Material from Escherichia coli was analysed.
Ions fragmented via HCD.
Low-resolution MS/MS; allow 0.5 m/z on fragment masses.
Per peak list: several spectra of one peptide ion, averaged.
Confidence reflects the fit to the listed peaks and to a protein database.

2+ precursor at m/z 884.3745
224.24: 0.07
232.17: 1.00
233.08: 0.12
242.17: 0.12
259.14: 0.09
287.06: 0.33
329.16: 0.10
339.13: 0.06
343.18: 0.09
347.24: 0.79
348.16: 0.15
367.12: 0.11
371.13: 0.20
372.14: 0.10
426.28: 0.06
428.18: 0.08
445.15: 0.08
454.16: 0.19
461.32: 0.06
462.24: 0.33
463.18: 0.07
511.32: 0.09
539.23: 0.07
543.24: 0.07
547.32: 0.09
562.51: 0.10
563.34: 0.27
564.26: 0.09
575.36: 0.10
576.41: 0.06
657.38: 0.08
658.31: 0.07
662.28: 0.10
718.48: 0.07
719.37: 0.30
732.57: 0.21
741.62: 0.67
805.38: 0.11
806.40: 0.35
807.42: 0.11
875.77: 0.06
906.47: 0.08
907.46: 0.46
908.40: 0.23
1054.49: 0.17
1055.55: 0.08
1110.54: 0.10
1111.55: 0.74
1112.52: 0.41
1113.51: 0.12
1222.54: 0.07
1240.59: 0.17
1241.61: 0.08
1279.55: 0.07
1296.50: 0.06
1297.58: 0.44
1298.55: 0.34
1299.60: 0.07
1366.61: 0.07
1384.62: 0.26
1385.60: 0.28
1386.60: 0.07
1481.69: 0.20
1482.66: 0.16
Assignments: y2 232.17, a3 259.14, b3 287.06, y3-H2O 329.16, y3 347.24, b4-NH3 367.12, y4-NH3 or y9-H2O^2 445.15, b5-NH3 454.16, y4 462.24, y4 M+1 463.18, b6-NH3 511.32, y11-H2O^2 547.32, y5 563.34, y5 M+1 564.26, b7 657.38, y6 662.28, y7 719.37, y15-H2O^2 732.57, y15^2 741.62, y8 806.40, y8 M+1 807.42, y9 907.46, y9 M+1 908.40, y10 1054.49, y10 M+1 1055.55, y11 1111.55, y11 M+1 1112.52, y12-H2O 1222.54, y12 1240.59, y12 M+1 1241.61, y13-H2O 1279.55, y13 1297.58, y13 M+1 1298.55, y14-H2O 1366.61, y14 1384.62, y14 M+1 1385.60, y15 1481.69, y15 M+1 1482.66
Top candidate: N[Deamidated]GNPSGEGFTSGVTN[Deamidated]N[Deamidated]GR
Assignment confidence: fair
Lower-ranked matches: NGN[Deamidated]PSGEGFTSGVTN[Deamidated]N[Deamidated]GR - speculative